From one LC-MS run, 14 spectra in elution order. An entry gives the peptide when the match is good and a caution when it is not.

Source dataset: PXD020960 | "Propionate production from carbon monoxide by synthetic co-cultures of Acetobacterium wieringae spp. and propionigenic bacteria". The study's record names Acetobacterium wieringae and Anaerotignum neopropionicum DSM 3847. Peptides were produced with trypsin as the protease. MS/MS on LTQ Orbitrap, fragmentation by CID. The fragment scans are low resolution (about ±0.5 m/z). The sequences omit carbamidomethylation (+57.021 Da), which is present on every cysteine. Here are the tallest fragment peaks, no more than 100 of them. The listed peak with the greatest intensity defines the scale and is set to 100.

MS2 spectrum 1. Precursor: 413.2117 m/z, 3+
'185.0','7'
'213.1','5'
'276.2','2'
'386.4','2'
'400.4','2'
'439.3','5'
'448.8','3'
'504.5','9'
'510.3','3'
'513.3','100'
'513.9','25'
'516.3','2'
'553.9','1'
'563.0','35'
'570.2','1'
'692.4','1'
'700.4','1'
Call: IVERDDAYTR 0.99
Annotated peaks:
y(3) 439.3
y(4) 510.3
y(7)++ 448.8
y(8)++ 513.3
y(9)++ 563.0
b(2) 213.1
y(8)-H2O++ 504.5
a(2) 185.0

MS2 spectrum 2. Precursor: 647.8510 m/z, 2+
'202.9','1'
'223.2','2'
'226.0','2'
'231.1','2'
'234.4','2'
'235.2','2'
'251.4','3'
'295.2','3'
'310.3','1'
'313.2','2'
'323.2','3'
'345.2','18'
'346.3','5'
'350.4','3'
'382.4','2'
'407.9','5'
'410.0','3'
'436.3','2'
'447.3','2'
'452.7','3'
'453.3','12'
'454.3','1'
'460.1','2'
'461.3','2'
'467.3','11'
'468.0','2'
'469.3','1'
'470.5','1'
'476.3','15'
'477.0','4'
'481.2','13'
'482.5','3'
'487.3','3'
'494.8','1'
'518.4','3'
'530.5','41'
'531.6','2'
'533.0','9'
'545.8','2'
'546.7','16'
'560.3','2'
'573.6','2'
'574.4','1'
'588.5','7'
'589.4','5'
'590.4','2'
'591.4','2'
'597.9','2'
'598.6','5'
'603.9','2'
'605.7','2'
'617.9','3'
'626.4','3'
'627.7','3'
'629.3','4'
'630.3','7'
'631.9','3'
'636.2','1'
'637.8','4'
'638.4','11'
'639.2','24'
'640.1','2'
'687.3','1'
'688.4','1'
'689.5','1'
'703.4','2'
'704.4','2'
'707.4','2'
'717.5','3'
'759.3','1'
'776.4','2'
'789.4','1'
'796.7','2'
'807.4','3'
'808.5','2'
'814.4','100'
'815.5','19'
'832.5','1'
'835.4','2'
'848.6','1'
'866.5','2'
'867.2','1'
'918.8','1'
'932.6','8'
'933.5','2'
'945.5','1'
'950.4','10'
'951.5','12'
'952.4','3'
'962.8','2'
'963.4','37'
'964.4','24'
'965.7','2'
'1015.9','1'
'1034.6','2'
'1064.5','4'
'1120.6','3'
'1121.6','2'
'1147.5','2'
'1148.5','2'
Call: VMLHPEKDGLR 0.99
Annotated peaks:
y(3) 345.2
y(4) 460.1
y(6) 717.5
y(7) 814.4
y(8) 951.5
y(8)++ 476.3
y(9) 1064.5
y(9)++ 533.0
b(4) 481.2
b(6) 707.4
b(8) 950.4
b(10) 1120.6
b(8)-H2O 932.6
a(4) 453.3
a(7) 807.4
precursor-H2O++ 639.2
y(7) iso1 815.5
y(8) iso1 952.4
b(10) iso1 1121.6

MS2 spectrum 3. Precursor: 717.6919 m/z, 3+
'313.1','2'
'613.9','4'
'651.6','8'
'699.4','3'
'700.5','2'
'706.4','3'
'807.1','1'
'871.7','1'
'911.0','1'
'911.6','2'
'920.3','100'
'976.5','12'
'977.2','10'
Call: AQIPETSSEYDKEKLQER 0.60
Annotated peaks:
y(15)++ 920.3
y(15)+++ 613.9
y(16)++ 976.5
y(16)+++ 651.6
b(3) 313.1
a(7) 699.4

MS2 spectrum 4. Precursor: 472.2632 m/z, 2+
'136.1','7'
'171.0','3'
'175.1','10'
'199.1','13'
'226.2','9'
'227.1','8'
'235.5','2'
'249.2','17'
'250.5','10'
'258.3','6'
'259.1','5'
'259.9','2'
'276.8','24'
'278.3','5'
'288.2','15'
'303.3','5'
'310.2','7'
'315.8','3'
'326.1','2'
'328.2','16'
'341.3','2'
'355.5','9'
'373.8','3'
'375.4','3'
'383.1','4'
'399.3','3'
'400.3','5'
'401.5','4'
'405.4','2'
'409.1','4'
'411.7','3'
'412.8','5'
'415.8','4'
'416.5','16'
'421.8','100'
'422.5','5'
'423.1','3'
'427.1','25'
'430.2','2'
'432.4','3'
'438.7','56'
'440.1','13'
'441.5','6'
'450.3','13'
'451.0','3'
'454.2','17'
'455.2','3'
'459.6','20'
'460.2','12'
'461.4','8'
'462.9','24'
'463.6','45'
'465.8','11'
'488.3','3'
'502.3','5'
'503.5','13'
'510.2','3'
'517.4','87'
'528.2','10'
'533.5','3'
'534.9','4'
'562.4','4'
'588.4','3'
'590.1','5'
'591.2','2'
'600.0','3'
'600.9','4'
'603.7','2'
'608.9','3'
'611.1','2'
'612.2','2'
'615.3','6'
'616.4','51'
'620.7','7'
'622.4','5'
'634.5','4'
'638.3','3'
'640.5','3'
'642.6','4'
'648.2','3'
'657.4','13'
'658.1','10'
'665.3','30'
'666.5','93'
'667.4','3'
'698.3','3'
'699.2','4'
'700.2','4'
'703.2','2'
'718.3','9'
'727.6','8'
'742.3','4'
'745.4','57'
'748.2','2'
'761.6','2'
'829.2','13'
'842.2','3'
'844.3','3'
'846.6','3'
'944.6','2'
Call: TPEVTQLR 0.99
Annotated peaks:
y(1) 175.1
y(2) 288.2
y(3) 416.5
y(4) 517.4
y(5) 616.4
y(6) 745.4
y(7)++ 421.8
b(2) 199.1
b(3) 328.2
b(5) 528.2
b(3)-H2O 310.2
b(5)-H2O 510.2
b(6)-H2O 638.3
precursor-H2O++ 463.6

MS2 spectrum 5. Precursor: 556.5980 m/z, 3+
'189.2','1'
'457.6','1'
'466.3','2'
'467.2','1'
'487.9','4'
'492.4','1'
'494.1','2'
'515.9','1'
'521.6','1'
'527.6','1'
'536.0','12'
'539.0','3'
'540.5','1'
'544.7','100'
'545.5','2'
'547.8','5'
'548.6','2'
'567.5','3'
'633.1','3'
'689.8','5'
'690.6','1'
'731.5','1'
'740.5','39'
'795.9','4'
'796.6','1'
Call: STTNMSDEEIDKAVK 0.90
Annotated peaks:
y(10)++ 567.5
y(11)++ 633.1
y(12)++ 689.8
y(13)++ 740.5
y(13)+++ 494.1

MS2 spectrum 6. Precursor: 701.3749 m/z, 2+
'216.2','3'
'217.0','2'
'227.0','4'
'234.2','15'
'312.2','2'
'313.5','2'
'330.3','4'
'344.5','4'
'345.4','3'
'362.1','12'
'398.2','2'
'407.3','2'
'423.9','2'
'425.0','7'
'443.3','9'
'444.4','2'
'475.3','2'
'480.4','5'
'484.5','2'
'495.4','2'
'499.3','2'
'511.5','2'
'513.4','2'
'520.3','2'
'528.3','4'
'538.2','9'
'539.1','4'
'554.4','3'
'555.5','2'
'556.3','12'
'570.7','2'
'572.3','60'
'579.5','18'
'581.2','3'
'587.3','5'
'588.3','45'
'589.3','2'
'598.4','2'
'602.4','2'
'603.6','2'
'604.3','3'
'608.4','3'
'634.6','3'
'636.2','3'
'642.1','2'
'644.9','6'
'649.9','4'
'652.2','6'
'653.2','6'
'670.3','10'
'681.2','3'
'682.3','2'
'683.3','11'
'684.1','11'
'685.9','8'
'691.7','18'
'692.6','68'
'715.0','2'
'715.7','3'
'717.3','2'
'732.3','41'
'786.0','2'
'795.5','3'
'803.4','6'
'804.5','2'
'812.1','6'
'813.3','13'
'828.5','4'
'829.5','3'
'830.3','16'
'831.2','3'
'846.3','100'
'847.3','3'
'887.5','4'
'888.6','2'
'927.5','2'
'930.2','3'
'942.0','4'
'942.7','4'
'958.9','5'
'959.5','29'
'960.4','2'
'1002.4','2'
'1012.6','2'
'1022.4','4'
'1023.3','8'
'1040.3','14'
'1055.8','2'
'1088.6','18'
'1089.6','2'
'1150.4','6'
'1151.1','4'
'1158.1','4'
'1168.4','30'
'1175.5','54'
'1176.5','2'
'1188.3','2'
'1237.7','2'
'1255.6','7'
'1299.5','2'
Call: LLSEINCPIQSK 0.99
Annotated peaks:
y(2) 234.2
y(3) 362.1
y(4) 475.3
y(5) 572.3
y(6) 732.3
y(7) 846.3
y(8) 959.5
y(9) 1088.6
y(10) 1175.5
y(10)++ 588.3
b(4) 443.3
b(5) 556.3
b(6) 670.3
b(7) 830.3
b(8) 927.5
b(11) 1255.6
y(10)-H2O++ 579.5
b(5)-H2O 538.2
b(7)-NH3 813.3
b(11)-H2O 1237.7
a(5) 528.3
precursor-H2O++ 692.6
b(4) iso1 444.4
b(5)-H2O iso1 539.1
b(7) iso1 831.2
y(7) iso1 847.3
y(8) iso1 960.4
y(9) iso1 1089.6
y(10) iso1 1176.5

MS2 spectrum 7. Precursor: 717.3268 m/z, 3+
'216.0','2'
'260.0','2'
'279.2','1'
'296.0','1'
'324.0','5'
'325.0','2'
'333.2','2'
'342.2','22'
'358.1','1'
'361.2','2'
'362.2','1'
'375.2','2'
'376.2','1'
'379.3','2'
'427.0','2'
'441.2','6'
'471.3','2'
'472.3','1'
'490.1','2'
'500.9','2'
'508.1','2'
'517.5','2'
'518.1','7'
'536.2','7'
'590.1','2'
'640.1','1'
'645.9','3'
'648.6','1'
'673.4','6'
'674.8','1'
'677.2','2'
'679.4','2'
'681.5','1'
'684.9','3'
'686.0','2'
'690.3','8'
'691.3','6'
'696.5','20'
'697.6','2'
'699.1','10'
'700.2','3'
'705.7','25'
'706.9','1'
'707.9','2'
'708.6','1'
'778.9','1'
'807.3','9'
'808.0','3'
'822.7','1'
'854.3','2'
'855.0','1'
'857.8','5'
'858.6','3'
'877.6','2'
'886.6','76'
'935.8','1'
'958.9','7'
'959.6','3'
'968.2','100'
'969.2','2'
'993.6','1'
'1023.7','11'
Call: NTYGTGCFM[+15.9949]LMNTGDKPVK 0.45 / NTYGTGCFMLM[+15.9949]NTGDKPVK 0.45
Annotated peaks for the first candidate:
y(4) 471.3
y(12)++ 699.1
y(14)++ 807.3
y(16)++ 886.6
y(17)++ 968.2
b(3) 379.3
b(3)-H2O 361.2

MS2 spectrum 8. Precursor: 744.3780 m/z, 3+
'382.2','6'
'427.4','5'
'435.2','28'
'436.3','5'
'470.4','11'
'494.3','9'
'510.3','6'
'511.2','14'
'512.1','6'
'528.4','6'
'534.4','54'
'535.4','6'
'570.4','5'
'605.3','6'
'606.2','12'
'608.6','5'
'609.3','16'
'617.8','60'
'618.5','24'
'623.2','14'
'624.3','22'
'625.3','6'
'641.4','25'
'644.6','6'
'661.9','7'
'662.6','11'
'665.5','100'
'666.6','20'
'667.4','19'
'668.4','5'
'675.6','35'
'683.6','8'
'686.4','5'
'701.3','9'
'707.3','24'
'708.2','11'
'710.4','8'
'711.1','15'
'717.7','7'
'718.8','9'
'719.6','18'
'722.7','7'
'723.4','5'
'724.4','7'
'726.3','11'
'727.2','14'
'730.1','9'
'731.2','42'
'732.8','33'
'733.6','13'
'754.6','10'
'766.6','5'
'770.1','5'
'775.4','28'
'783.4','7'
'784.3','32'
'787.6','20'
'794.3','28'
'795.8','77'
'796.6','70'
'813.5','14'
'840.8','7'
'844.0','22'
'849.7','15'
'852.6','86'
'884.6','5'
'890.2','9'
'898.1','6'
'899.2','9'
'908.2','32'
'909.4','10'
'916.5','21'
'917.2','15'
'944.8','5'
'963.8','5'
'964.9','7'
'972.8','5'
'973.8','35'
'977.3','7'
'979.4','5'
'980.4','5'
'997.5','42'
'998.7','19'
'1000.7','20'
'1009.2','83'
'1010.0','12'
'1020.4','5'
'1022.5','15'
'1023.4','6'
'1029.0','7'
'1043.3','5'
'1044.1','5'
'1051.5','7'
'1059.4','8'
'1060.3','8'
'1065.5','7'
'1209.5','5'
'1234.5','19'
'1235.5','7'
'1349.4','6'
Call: ITANQLIKDPDNNEMVM[+15.9949]IR 0.99
Annotated peaks:
y(3) 435.2
y(4) 534.4
y(5) 665.5
y(6) 794.3
y(8) 1022.5
y(10) 1234.5
y(10)++ 617.8
y(11) 1349.4
y(11)++ 675.6
y(13)++ 795.8
y(14)++ 852.6
y(15)++ 916.5
y(16)++ 973.8
y(17)++ 1009.2
y(18)++ 1059.4
b(5) 528.4
b(6) 641.4
b(7) 754.6
b(9) 997.5
b(11) 1209.5
b(12)++ 662.6
b(13)++ 719.6
b(14)++ 784.3
b(15)++ 849.7
b(16)++ 899.2
b(18)++ 1029.0
b(4)-H2O 382.2
b(5)-H2O 510.3
b(5)-NH3 511.2
b(6)-NH3 624.3
b(13)-H2O++ 710.4
b(16)-H2O++ 890.2
y(3) iso1 436.3
b(5)-NH3 iso1 512.1
y(4) iso1 535.4
b(6)-NH3 iso1 625.3
y(5) iso1 666.6
b(9) iso1 998.7
y(8) iso1 1023.4
y(10) iso1 1235.5

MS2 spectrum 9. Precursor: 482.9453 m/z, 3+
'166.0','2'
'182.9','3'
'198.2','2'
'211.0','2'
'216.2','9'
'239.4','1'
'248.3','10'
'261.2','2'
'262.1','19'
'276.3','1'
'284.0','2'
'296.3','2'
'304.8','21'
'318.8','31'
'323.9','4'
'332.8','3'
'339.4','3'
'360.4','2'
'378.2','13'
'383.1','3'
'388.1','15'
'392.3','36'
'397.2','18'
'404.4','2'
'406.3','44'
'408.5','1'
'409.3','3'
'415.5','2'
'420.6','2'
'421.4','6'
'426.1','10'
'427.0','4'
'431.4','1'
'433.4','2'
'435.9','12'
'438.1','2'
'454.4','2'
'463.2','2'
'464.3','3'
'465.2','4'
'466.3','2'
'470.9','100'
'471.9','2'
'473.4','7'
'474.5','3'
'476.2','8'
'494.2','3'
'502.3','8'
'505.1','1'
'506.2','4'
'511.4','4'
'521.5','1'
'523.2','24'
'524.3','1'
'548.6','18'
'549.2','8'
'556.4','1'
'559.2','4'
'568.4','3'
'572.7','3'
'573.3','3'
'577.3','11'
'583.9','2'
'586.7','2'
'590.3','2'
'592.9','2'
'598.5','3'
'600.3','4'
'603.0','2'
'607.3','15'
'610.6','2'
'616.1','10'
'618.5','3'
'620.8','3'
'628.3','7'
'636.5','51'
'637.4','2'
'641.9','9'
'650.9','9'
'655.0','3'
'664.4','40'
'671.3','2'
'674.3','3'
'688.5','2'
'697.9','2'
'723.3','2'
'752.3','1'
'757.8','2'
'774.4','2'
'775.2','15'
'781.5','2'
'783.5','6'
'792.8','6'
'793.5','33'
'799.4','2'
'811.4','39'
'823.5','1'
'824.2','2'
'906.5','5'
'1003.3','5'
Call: SKPLPIFSTDITK 0.99
Annotated peaks:
y(2) 248.3
y(4) 476.2
y(5) 577.3
y(6) 664.4
y(6)++ 332.8
y(7) 811.4
y(7)++ 406.3
y(9)++ 511.4
y(11)++ 616.1
b(2) 216.2
b(5) 523.2
b(5)++ 262.1
b(6) 636.5
b(6)++ 318.8
b(7) 783.5
b(7)++ 392.3
b(8)++ 435.9
b(12)++ 650.9
y(7)-H2O++ 397.2
y(8)-H2O 906.5
b(4)-NH3 409.3
b(12)-H2O++ 641.9
b(5) iso1 524.3
b(6) iso1 637.4

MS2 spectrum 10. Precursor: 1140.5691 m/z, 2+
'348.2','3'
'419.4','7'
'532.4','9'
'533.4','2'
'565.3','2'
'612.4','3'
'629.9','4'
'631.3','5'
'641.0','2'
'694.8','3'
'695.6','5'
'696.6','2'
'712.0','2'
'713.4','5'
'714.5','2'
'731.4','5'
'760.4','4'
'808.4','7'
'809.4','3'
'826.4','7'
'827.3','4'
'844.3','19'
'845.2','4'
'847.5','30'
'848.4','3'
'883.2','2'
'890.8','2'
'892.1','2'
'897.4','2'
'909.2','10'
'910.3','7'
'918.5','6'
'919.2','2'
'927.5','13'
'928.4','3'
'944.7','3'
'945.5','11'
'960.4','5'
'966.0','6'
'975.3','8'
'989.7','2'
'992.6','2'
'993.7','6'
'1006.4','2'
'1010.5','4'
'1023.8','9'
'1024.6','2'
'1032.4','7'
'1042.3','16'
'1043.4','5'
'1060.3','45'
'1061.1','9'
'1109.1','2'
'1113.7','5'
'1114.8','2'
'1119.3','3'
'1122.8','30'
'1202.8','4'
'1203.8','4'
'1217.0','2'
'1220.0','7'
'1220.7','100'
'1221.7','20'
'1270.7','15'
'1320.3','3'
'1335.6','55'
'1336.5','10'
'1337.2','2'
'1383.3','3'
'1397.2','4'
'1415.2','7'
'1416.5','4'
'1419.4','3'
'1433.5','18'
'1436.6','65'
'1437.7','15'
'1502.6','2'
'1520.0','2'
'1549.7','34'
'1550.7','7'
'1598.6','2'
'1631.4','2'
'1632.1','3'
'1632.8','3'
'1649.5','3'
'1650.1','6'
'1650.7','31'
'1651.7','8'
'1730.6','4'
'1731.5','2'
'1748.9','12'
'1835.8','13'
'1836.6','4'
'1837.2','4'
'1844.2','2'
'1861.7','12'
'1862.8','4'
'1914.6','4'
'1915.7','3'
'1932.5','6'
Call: SEDIGQTLTDPYISEVLANSK 0.99
Annotated peaks:
y(3) 348.2
y(5) 532.4
y(6) 631.3
y(7) 760.4
y(8) 847.5
y(9) 960.4
y(11) 1220.7
y(12) 1335.6
y(13) 1436.6
y(14) 1549.7
y(15) 1650.7
y(17) 1835.8
y(17)++ 918.5
y(18)++ 975.3
b(7) 731.4
b(8) 844.3
b(9) 945.5
b(10) 1060.3
b(12) 1320.3
b(13) 1433.5
b(15) 1649.5
b(16) 1748.9
b(17) 1861.7
b(7)-H2O 713.4
b(9)-H2O 927.5
b(10)-H2O 1042.3
b(13)-NH3 1416.5
b(14)-H2O 1502.6
b(16)-H2O 1730.6
y(5) iso1 533.4
b(7)-H2O iso1 714.5
b(8) iso1 845.2
y(8) iso1 848.4
b(10) iso1 1061.1
y(11) iso1 1221.7
y(12) iso1 1336.5
y(13) iso1 1437.7
y(14) iso1 1550.7
y(15) iso1 1651.7
b(16)-H2O iso1 1731.5
b(17) iso1 1862.8

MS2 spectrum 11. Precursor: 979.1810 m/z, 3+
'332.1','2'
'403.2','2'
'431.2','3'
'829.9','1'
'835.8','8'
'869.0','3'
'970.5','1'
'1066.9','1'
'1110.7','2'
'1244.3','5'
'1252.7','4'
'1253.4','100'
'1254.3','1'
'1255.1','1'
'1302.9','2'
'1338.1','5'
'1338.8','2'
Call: FIAVPSTSGTASEITAFSVITDTQNHIK 0.60
Annotated peaks:
y(21)++ 1110.7
y(24)++ 1253.4
y(25)++ 1302.9
y(25)+++ 869.0
y(26)++ 1338.1
b(3) 332.1
b(4) 431.2
y(24)-H2O++ 1244.3
y(24)+++ or y(15)-H2O++ 835.8

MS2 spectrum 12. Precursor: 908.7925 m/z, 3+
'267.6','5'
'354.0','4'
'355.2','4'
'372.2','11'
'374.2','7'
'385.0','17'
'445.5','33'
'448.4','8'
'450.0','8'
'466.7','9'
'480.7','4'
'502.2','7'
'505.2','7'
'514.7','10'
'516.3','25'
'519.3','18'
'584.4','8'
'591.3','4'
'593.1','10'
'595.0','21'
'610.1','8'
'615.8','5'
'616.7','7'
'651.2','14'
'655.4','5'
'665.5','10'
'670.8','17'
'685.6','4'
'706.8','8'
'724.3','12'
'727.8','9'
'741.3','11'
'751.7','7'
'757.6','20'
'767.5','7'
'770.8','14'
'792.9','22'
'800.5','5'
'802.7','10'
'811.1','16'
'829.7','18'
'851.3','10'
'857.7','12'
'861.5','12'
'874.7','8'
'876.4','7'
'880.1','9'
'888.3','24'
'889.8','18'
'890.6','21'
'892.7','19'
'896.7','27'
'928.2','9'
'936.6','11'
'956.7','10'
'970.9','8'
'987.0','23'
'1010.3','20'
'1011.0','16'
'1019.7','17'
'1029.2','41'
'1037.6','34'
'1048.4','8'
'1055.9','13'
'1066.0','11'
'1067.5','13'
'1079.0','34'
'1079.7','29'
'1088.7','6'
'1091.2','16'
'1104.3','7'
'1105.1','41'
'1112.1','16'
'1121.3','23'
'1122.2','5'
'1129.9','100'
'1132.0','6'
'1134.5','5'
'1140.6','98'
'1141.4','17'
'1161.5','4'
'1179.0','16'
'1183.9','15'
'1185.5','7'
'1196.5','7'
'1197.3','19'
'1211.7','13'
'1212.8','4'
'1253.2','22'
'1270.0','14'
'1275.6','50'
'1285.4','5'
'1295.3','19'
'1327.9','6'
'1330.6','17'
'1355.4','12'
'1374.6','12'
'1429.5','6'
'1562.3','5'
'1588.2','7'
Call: GYFVTTDNSQAEIDRAVELVAAAQR 0.99
Annotated peaks:
y(3) 374.2
y(4) 445.5
y(5) 516.3
y(8) 857.7
y(9) 956.7
y(11) 1183.9
y(18)++ 970.9
y(20)++ 1079.0
y(21)++ 1129.9
y(22)++ 1179.0
b(19)++ 1055.9
b(20)++ 1105.1
b(21)++ 1140.6
b(23)++ 1211.7
b(24)++ 1275.6
b(6)-H2O 651.2

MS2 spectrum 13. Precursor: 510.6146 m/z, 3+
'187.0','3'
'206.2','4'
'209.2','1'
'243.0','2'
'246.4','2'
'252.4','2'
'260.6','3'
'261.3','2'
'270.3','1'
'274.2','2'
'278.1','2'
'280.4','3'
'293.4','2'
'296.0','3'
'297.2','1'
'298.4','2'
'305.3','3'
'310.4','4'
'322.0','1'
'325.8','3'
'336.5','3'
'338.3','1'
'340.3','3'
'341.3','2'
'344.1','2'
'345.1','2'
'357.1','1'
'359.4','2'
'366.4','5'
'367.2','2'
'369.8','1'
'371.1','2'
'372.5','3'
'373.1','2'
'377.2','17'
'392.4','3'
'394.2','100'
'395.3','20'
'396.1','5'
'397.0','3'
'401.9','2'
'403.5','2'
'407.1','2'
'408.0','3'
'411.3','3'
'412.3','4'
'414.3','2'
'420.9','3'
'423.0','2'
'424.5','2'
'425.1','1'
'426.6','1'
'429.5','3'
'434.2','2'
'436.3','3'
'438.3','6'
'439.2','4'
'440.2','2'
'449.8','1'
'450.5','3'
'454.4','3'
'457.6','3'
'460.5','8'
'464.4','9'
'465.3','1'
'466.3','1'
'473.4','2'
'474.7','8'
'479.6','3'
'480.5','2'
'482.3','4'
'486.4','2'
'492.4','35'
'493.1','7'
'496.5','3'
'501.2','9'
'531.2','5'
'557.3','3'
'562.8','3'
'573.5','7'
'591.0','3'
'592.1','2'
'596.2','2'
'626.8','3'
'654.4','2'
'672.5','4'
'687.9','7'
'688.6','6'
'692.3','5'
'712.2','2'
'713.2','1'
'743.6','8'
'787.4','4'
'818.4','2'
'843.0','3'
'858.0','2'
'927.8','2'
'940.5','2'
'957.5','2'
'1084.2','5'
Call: GEGELAMVAVLEAIK 0.45 / GEGELAMVAVLEALK 0.45
Annotated peaks for the first candidate:
y(4) 460.5
y(5) 573.5
y(7) 743.6
y(7)++ 372.5
b(5) 486.4
b(6) 557.3
b(8) 787.4
b(8)++ 394.2
b(10) 957.5

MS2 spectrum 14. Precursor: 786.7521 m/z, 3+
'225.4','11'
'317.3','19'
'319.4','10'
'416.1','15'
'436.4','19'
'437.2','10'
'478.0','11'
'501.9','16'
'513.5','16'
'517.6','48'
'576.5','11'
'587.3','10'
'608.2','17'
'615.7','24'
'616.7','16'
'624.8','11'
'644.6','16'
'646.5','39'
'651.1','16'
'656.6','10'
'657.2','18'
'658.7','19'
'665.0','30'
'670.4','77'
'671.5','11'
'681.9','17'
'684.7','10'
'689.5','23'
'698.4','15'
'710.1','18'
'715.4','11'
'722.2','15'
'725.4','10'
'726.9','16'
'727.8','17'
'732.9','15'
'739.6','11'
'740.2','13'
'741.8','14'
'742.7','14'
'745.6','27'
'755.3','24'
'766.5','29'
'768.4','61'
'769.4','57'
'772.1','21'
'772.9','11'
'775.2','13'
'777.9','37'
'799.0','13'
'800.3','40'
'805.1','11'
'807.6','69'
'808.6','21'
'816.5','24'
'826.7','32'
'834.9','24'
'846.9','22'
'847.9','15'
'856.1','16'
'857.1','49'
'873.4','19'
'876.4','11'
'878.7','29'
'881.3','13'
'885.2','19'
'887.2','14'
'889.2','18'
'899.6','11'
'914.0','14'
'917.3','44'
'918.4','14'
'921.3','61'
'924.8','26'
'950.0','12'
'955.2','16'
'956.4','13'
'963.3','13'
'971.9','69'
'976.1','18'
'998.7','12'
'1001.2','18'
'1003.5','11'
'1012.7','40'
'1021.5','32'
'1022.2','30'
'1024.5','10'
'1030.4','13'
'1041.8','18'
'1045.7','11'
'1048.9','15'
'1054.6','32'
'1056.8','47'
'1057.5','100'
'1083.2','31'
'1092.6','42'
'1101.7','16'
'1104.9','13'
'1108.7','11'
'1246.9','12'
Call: ANLADKEMLDQVLTAVETVAAR 0.99
Annotated peaks:
y(3) 317.3
y(5) 517.6
y(6) 646.5
y(7) 745.6
y(8) 816.5
b(10) 1101.7
b(11)++ 615.7
b(12)++ 665.0
b(14)++ 772.1
b(15)++ 807.6
b(16)++ 857.1
b(19)++ 1021.5
b(20)++ 1057.5
b(21)++ 1092.6
b(7)-NH3 or y(20)+++ 725.4
b(19)-H2O++ or y(10)-H2O 1012.7